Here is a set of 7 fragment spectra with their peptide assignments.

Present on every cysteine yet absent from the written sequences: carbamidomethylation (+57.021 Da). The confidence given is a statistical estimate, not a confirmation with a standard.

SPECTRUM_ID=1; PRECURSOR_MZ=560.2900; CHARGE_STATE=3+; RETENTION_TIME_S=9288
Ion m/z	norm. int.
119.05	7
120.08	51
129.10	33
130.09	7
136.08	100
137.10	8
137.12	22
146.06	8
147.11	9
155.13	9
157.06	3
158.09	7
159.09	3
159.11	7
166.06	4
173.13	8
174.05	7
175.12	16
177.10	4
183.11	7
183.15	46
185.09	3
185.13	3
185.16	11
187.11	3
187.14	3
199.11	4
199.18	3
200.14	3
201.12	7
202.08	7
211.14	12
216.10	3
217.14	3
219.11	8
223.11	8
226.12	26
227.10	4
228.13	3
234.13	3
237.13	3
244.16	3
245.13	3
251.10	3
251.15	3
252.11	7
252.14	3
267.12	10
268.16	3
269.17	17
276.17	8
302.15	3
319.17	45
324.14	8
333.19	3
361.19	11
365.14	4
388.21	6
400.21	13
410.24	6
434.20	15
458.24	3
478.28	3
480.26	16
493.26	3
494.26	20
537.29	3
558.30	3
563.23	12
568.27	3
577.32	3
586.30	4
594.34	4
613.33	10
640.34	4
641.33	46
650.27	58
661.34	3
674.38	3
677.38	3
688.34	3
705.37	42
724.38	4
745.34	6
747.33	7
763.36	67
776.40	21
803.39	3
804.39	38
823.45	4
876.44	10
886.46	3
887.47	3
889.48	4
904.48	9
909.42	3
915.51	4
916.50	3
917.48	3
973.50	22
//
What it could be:
- FKGFPQPILSEDGSR isolated at M+1 (0.90)
Mods: none; Explained intensity: 34%; Bonds covered: 11 of 14
Fragment matches: 175.12 [y(1)], 319.17 [y(3)], 434.20 [y(4)], 650.27 [y(6)], 763.36 [y(7)], 876.44 [y(8)], 973.50 [y(9)], 276.17 [b(2)], 333.19 [b(3)], 480.26 [b(4)], 577.32 [b(5)], 705.37 [b(6)], 915.51 [b(8)], 158.09 [y(1)-NH3], 302.15 [y(3)-NH3], 745.34 [y(7)-H2O], 688.34 [b(6)-NH3], 677.38 [a(6)], 120.08 [F immonium]

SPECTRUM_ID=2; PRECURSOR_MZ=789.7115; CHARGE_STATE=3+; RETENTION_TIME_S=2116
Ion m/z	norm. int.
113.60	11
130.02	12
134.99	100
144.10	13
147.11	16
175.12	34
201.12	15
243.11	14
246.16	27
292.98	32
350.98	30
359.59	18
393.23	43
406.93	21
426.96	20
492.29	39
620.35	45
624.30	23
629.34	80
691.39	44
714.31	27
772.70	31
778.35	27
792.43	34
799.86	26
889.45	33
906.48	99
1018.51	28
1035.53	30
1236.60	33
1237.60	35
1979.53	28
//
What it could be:
- KQQMIMENQNSENTAQVFAR (0.99)
Mods: none; Explained intensity: 55%; Bonds covered: 11 of 19
Fragment matches: 175.12 [y(1)], 246.16 [y(2)], 393.23 [y(3)], 492.29 [y(4)], 620.35 [y(5)], 691.39 [y(6)], 792.43 [y(7)], 906.48 [y(8)], 1035.53 [y(9)], 1236.60 [y(11)], 629.34 [b(5)], 889.45 [y(8)-NH3], 243.11 [internal NQ], 1237.60 [y(11)+i]

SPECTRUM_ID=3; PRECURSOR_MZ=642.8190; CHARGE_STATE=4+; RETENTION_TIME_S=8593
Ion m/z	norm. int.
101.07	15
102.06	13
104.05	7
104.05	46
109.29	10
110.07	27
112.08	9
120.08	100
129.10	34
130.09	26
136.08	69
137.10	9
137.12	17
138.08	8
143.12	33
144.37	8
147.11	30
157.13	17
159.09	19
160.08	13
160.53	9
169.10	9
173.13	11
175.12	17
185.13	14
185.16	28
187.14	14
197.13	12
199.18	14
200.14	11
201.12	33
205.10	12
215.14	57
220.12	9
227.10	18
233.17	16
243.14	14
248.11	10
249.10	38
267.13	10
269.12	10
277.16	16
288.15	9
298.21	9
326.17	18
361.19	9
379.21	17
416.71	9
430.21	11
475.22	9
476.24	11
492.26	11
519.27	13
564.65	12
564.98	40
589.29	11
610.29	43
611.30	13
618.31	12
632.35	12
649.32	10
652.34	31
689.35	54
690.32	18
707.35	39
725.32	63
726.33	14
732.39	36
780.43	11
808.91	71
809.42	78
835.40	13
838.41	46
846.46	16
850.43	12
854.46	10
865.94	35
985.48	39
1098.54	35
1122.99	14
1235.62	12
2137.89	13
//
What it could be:
- QHIVNDMNPGNLHLFIN[+0.9840]AYNSR (0.90)
Mods: deamidation on N17; Explained intensity: 47%; Bonds covered: 10 of 21
Fragment matches: 175.12 [y(1)], 610.29 [y(5)], 725.32 [y(6)], 838.41 [y(7)], 985.48 [y(8)], 1098.54 [y(9)], 1235.62 [y(10)], 618.31 [y(10)^2], 808.91 [y(14)^2], 379.21 [b(3)], 707.35 [b(6)], 865.94 [b(15)^2], 248.11 [b(2)-H2O], 249.10 [b(2)-NH3], 361.19 [b(3)-H2O], 288.15 [b(5)-NH3^2], 689.35 [b(6)-H2O], 690.32 [b(6)-NH3], 101.07 [a(1)], 269.12 [internal NPG], 519.27 [internal PGNLH], 632.35 [internal PGNLHL], 104.05 [M immonium], 110.07 [H immonium], 120.08 [F immonium], 136.08 [Y immonium]

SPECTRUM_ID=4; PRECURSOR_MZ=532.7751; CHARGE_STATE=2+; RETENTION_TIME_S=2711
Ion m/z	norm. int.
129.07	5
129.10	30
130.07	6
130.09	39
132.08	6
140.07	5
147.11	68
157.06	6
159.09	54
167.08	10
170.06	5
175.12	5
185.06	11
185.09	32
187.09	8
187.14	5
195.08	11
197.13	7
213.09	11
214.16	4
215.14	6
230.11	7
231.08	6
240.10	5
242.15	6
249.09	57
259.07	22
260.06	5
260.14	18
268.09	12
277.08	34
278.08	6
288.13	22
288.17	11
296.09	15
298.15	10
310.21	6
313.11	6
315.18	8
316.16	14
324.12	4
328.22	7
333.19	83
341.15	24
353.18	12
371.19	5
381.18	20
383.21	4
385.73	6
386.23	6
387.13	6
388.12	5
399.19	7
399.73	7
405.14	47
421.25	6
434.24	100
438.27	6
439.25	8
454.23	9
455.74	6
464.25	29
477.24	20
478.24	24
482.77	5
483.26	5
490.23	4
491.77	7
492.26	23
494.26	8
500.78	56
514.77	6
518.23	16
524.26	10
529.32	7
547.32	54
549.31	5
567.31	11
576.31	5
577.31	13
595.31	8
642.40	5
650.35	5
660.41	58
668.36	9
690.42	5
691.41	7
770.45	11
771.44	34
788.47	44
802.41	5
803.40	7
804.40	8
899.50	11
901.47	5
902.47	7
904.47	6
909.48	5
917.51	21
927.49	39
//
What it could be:
- M[+15.9949]EQLLTWK (0.99)
Mods: oxidation on M1; Explained intensity: 67%; Bonds covered: 7 of 7
Fragment matches: 147.11 [y(1)], 333.19 [y(2)], 434.24 [y(3)], 547.32 [y(4)], 660.41 [y(5)], 788.47 [y(6)], 917.51 [y(7)], 277.08 [b(2)], 405.14 [b(3)], 518.23 [b(4)], 129.10 [y(1)-H2O], 130.09 [y(1)-NH3], 315.18 [y(2)-H2O], 316.16 [y(2)-NH3], 529.32 [y(4)-H2O], 642.40 [y(5)-H2O], 770.45 [y(6)-H2O], 771.44 [y(6)-NH3], 385.73 [y(6)-H2O^2], 386.23 [y(6)-NH3^2], 899.50 [y(7)-H2O], 213.09 [b(2)-CH4SO], 259.07 [b(2)-H2O], 341.15 [b(3)-CH4SO], 387.13 [b(3)-H2O], 388.12 [b(3)-NH3], 454.23 [b(4)-CH4SO], 567.31 [b(5)-CH4SO], 668.36 [b(6)-CH4SO], 249.09 [a(2)], 490.23 [a(4)], 500.78 [p-CH4SO^2], 524.26 [p-NH3^2], 187.14 [internal LT-CO], 197.13 [internal LT-H2O], 214.16 [internal QL-CO], 215.14 [internal LT], 242.15 [internal QL], 260.14 [internal TW-CO], 288.13 [internal TW], 310.21 [internal LLT-H2O], 328.22 [internal LLT], 353.18 [internal EQL-H2O], 371.19 [internal EQL], 159.09 [W immonium]

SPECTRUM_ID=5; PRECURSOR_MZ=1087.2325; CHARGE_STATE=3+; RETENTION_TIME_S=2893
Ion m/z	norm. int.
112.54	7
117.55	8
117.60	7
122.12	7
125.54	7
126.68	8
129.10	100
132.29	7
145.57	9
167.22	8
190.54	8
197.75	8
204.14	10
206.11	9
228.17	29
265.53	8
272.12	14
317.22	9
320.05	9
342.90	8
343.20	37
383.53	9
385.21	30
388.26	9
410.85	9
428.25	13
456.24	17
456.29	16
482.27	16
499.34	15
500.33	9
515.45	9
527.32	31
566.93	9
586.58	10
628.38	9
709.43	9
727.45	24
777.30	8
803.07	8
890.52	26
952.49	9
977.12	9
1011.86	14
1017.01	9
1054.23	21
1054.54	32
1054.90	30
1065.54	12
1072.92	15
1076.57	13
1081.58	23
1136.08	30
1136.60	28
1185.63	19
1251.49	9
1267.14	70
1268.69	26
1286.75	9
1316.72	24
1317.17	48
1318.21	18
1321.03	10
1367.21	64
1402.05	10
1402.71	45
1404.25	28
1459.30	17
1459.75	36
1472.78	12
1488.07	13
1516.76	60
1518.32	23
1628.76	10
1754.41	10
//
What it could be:
- VKDLATVYVDVLKDSGRDYVSQFEGSALGK (0.90)
Mods: none; Explained intensity: 44%; Bonds covered: 10 of 29
Fragment matches: 204.14 [y(2)], 317.22 [y(3)], 388.26 [y(4)], 1136.08 [y(21)^2], 1267.14 [y(23)^2], 1367.21 [y(25)^2], 1402.71 [y(26)^2], 1516.76 [y(28)^2], 228.17 [b(2)], 343.20 [b(3)], 456.29 [b(4)], 527.32 [b(5)], 727.45 [b(7)], 1316.72 [b(12)], 129.10 [y(1)-H2O], 709.43 [b(7)-H2O], 1185.63 [b(11)-H2O], 1081.58 [p-NH3^3], 428.25 [internal KDLA]

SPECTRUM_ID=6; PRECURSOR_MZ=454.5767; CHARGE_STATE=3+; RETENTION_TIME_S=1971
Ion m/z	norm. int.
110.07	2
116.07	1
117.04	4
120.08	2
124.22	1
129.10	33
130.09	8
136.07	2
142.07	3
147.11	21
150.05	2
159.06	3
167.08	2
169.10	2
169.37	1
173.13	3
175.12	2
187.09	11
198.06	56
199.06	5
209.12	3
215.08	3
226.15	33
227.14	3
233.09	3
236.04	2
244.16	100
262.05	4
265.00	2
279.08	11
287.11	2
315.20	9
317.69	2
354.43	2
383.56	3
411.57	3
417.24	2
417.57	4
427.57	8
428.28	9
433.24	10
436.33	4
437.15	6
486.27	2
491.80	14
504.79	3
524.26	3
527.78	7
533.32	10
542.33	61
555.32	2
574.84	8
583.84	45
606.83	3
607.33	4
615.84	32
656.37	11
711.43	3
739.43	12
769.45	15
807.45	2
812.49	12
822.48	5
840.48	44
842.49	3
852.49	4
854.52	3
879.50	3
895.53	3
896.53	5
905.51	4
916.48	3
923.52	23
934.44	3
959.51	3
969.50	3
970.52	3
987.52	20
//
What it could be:
- MM[+15.9949]TGLRVELAPK (0.95)
Mods: oxidation on M2; Explained intensity: 56%; Bonds covered: 9 of 11
Fragment matches: 147.11 [y(1)], 244.16 [y(2)], 315.20 [y(3)], 428.28 [y(4)], 812.49 [y(7)], 491.80 [y(9)^2], 542.33 [y(10)^2], 615.84 [y(11)^2], 279.08 [b(2)], 437.15 [b(4)], 934.44 [b(8)], 524.26 [b(9)^2], 129.10 [y(1)-H2O], 130.09 [y(1)-NH3], 226.15 [y(2)-H2O], 227.14 [y(2)-NH3], 533.32 [y(10)-H2O^2], 583.84 [y(11)-CH4SO^2], 606.83 [y(11)-H2O^2], 607.33 [y(11)-NH3^2], 215.08 [b(2)-CH4SO], 433.24 [p-CH4SO^3]

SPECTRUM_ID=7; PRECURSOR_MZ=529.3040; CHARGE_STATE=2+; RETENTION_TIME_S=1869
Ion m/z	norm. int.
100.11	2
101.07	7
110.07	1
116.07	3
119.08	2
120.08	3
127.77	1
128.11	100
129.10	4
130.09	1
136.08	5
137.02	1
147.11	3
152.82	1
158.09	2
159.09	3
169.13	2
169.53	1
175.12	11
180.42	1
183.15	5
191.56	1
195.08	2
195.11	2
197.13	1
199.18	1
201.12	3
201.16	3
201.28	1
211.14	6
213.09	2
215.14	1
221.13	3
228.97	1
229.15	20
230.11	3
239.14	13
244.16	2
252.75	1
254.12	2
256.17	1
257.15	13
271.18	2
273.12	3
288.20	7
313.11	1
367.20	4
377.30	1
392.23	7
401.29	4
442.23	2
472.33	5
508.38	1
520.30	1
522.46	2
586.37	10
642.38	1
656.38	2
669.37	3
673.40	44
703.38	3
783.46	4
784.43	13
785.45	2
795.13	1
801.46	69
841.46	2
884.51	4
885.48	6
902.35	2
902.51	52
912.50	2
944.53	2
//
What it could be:
- [+42.0106]-ITQSNAILR (0.99)
Mods: acetylation on the N-terminus; Explained intensity: 78%; Bonds covered: 8 of 8
Fragment matches: 175.12 [y(1)], 288.20 [y(2)], 401.29 [y(3)], 472.33 [y(4)], 586.37 [y(5)], 673.40 [y(6)], 801.46 [y(7)], 902.51 [y(8)], 257.15 [b(2)], 158.09 [y(1)-NH3], 271.18 [y(2)-NH3], 784.43 [y(7)-NH3], 392.23 [y(7)-H2O^2], 885.48 [y(8)-NH3], 239.14 [b(2)-H2O], 367.20 [b(3)-H2O], 128.11 [a(1)], 229.15 [a(2)], 520.30 [p-H2O^2], 230.11 [internal TQ], 273.12 [internal SNA], 101.07 [Q immonium]

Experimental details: Taxon: Homo sapiens. Digestion protease: trypsin. Fragmented by HCD.